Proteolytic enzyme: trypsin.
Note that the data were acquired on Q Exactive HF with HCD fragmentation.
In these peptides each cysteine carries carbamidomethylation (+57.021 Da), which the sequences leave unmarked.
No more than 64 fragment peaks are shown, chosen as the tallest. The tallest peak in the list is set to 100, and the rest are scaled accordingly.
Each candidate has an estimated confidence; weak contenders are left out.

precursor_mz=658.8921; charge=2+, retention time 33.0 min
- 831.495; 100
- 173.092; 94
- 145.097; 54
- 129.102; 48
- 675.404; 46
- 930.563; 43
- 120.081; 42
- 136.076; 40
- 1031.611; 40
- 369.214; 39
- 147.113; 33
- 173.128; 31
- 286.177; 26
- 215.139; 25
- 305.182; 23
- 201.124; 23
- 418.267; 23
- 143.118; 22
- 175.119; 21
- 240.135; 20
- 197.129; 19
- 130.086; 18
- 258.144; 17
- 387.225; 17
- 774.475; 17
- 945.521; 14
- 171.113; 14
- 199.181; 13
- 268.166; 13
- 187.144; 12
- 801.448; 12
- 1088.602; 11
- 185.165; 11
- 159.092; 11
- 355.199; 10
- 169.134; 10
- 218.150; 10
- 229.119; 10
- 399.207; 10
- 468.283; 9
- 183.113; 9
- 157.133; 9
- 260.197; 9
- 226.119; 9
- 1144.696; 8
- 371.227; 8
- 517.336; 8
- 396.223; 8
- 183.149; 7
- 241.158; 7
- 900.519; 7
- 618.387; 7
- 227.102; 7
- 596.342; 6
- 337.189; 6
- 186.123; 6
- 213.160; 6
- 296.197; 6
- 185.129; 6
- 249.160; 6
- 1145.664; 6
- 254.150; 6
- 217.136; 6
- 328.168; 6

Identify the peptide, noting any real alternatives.
TALTVGVGTVLSAK 0.99

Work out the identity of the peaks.
y9 (831.50); b2 (173.09); a2 (145.10); y1-H2O (129.10); y7 (675.40); y10 (930.56); y11 (1031.61); b4-H2O (369.21); y1 (147.11); b3 (286.18); internal LT (215.14); y3 (305.18); y2-NH3 (201.12); y4 (418.27); internal TVG-H2O (240.14); internal LT-H2O (197.13); y1-NH3 (130.09); internal TVG (258.14); b4 (387.23); y8 (774.48); b3-H2O (268.17); internal LT-CO (187.14); internal VL-CO (185.17); y2 (218.15); b5-H2O (468.28); internal AL-CO (157.13); y12 (1144.70); internal LTVG (371.23); y5 (517.34); y6 (618.39); internal VL (213.16); internal AL (185.13)

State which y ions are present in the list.
y1, y2, y3, y4, y5, y6, y7, y8, y9, y10, y11 and y12.

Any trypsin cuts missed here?
None were missed.